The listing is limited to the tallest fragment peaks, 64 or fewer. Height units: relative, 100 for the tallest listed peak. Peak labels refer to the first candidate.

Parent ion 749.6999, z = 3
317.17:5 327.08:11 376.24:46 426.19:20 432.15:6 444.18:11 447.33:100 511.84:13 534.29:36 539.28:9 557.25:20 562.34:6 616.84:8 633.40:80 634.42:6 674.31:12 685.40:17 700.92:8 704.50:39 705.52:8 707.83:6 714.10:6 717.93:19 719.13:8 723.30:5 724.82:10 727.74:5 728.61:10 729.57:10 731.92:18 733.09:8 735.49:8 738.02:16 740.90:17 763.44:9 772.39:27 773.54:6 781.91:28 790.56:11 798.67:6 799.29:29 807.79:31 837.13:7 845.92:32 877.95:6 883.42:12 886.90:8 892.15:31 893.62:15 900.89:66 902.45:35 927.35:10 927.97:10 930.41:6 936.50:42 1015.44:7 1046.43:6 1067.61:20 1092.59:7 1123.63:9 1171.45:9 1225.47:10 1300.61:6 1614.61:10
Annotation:
- 327.08: b3-H2O
- 376.24: y1
- 426.19: b4-H2O
- 444.18: b4
- 447.33: y2
- 539.28: b5-H2O
- 557.25: b5
- 616.84: y9²⁺
- 633.40: y3
- 634.42: y3 M+1
- 674.31: y10²⁺
- 685.40: b6
- 704.50: y4
- 705.52: y4 M+1
- 707.83: b13²⁺
- 724.82: y11²⁺
- 763.44: b14-H2O²⁺
- 772.39: b14²⁺
- 781.91: y12²⁺
- 799.29: b7
- 807.79: b15²⁺
- 837.13: y13-H2O²⁺
- 845.92: y13²⁺
- 883.42: b8-NH3
- 892.15: b16-H2O²⁺
- 893.62: y14-H2O²⁺
- 900.89: b16²⁺
- 902.45: y14²⁺
- 927.35: b17-H2O²⁺
- 930.41: y6-NH3
- 936.50: b17²⁺
- 1015.44: b9
- 1300.61: b12
- 1614.61: b15
Match: DQTVIQNTDGNNNEAWAK(tmt)
Est. probability: 99%
Modified residues: a TMT 6/10/11-plex tag on K18 | Formula: C91[13C]4H148N27[15N]O35 | Theoretical neutral mass: 2246.0766 Da | Mass error: +0.5 ppm | Intensity explained: 72% | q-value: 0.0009 | Protein match: Serotransferrin (TF, Q29443) | Protein's organism: Bos taurus | Order taken from the database: D1-V4, G10-N12

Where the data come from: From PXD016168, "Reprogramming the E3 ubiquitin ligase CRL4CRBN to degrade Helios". This sample is of Homo sapiens origin. Experimental condition: run type: fraction series; strain: Jurkat; material: cells; health: T-cell acute lymphoblastic leukemia cell line; time: 4 hours; tmt channels: vehicle (DMSO) x3, ALV1 1 µM, ALV2 1 µM; fraction: 2. Peptides were generated by digestion with trypsin. Measured on Orbitrap Fusion Lumos (CID). Expect fragment mass errors of up to 0.5 m/z.